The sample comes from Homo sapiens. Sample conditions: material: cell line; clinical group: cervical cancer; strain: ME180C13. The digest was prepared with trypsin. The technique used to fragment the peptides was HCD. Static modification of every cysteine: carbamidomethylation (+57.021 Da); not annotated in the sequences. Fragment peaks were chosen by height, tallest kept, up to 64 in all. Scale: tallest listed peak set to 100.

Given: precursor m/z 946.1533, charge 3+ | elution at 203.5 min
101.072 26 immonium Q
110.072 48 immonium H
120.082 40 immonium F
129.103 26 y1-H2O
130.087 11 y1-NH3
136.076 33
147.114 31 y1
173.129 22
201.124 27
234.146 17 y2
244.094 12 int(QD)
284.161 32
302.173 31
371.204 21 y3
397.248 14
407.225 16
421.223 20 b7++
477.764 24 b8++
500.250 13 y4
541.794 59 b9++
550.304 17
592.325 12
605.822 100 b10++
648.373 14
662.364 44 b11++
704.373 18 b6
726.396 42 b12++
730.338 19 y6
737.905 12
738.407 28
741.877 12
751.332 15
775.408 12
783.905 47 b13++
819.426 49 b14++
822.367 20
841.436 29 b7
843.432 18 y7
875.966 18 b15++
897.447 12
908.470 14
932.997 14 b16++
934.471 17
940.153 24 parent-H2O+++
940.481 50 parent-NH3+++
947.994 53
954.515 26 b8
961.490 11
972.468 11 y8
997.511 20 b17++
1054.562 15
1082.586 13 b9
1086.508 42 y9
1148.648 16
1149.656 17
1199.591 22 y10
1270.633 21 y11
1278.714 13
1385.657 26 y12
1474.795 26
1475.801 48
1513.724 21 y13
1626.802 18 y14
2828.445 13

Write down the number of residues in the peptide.
The peptide is 24 residues long.

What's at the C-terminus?
Lysine, i.e. K.

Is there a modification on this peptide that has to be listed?
No, nothing to report.

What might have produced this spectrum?
LREFASHLQQLQDALNELTEEHSK, probability 99%